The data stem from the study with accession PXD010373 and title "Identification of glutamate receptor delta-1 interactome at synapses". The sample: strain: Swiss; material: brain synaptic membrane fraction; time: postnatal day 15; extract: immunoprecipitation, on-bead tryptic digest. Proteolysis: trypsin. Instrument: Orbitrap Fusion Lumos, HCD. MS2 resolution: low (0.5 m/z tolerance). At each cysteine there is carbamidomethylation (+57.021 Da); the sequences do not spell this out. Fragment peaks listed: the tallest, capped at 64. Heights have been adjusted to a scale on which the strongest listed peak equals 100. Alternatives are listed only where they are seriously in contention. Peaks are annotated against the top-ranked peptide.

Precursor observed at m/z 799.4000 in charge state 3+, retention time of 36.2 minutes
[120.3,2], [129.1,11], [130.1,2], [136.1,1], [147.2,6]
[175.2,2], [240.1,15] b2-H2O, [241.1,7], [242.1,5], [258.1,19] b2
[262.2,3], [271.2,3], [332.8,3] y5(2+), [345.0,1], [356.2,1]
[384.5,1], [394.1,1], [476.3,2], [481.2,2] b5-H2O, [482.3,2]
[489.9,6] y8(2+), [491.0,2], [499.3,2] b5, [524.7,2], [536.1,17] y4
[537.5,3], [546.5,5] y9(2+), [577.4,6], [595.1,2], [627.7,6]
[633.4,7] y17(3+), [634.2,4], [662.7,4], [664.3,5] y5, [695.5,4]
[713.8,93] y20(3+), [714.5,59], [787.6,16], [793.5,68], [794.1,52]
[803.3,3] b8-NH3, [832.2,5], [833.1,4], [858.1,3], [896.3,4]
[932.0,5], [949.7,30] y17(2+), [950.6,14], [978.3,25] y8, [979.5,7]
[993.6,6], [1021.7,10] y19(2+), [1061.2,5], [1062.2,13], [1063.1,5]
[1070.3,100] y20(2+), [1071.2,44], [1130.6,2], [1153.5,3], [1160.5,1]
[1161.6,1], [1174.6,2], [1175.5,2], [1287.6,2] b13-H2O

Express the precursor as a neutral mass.
Take the m/z, subtract 1.00728, multiply what remains by 3, and you get 2395.178 Da.

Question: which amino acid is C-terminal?
It is arginine (R).

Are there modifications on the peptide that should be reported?
No, none to report.

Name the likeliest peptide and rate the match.
EQPGSPHSVSGEILGQEKPTYR
Assignment confidence: 99%